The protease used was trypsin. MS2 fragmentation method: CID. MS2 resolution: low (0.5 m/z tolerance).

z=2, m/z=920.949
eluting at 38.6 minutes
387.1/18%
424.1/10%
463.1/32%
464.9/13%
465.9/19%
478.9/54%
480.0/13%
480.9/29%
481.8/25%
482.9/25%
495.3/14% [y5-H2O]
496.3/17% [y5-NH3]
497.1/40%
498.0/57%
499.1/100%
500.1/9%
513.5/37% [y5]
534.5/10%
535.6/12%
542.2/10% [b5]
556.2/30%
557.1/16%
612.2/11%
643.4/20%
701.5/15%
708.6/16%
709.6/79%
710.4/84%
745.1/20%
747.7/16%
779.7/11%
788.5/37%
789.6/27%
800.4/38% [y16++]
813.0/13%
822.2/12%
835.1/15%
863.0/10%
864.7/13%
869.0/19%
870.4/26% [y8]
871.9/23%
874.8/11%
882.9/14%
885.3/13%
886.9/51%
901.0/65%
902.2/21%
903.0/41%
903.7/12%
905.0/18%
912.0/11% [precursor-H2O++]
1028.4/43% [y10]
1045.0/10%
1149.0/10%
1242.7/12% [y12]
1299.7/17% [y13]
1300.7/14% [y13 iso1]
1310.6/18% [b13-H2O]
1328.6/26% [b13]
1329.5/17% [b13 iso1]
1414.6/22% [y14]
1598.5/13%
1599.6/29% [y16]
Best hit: LQGQDGDVTGEEVPATPK, 99%
Theoretical neutral mass: 1839.8850 Da
Cleavages seen: 7 of 17
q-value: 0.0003